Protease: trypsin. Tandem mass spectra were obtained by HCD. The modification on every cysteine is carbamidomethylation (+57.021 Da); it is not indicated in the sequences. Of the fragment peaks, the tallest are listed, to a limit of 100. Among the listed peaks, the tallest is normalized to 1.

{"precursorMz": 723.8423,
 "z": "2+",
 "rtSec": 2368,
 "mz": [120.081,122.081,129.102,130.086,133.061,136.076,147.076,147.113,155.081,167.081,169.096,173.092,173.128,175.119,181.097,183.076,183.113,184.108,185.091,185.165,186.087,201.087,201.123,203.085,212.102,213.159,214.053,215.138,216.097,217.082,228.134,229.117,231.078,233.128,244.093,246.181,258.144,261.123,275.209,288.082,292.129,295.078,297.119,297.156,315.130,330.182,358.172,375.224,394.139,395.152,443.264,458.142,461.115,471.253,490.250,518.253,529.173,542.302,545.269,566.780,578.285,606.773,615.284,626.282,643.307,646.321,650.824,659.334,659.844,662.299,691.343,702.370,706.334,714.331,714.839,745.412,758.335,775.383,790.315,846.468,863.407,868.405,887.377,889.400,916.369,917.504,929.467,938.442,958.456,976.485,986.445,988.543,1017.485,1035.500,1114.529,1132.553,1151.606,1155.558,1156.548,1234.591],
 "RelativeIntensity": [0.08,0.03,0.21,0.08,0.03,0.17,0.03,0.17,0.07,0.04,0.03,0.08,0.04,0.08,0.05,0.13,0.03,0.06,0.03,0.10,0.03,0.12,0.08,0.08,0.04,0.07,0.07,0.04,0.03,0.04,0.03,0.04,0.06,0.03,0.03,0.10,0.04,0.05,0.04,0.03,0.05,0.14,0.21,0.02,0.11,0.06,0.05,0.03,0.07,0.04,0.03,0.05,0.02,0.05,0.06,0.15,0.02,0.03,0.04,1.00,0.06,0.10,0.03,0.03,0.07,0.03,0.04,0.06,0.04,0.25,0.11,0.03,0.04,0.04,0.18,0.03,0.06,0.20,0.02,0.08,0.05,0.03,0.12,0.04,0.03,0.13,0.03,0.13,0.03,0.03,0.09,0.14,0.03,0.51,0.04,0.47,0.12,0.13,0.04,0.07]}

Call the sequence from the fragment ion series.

With a charge of 2+, the precursor at m/z 723.8423 amounts to 1445.670 Da as a neutral molecule.

Stepping through the y ions from the C-terminus, beginning from water plus a proton (19.018):
y1 147.113: +128.095 = K
y2 246.181: +99.068 = V
y3 375.224: +129.043 = E
y4 490.250: +115.026 = D
y6 662.299: +172.049 = maybe D + G; order not shown
y7 775.383: +113.084 = L/I
y8 938.442: +163.059 = Y
y9 1035.500: +97.058 = P
y10 1132.553: +97.053 = P
Step from the last y ion to MH+: 314.12 = maybe Q + W; order not shown

b series read N-terminus first; origin at a proton (1.007):
b2 201.087: +200.080 = maybe A + E; order not shown
b3 315.130: +114.043 = N

These steps get as far as (200.080 Da)NPPYL(172.049 Da)DEVK, leaving the gaps open. L stands for leucine or isoleucine, which have the same mass.

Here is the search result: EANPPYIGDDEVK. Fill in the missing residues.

Gap 200.080 -> EA (200.080)
Gap 172.049 -> GD (172.048)
Its calculated mass is 1445.667 Da, and the precursor gives 1445.670.

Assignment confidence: confident, 99%
Fragment annotation: 129.10: y1-H2O, 130.09: y1-NH3, 136.08: imm Y, 147.11: y1, 173.09: a2, 183.08: b2-H2O, 184.11: internal NP-CO, 186.09: internal AN, 201.09: b2, 201.12: internal EV-CO, 212.10: internal NP, 229.12: internal EV, 233.13: internal PY-CO, 246.18: y2, 261.12: internal PY, 288.08: internal GDD, 297.12: b3-H2O, 315.13: b3, 375.22: y3, 395.15: b4-NH3, 490.25: y4, 518.25: y9²⁺, 566.78: y10²⁺, 615.28: y11-NH3²⁺, 643.31: internal PPYIGD, 662.30: y6, 714.84: precursor-H2O²⁺, 775.38: y7, 938.44: y8, 1017.49: y9-H2O, 1035.50: y9, 1132.55: y10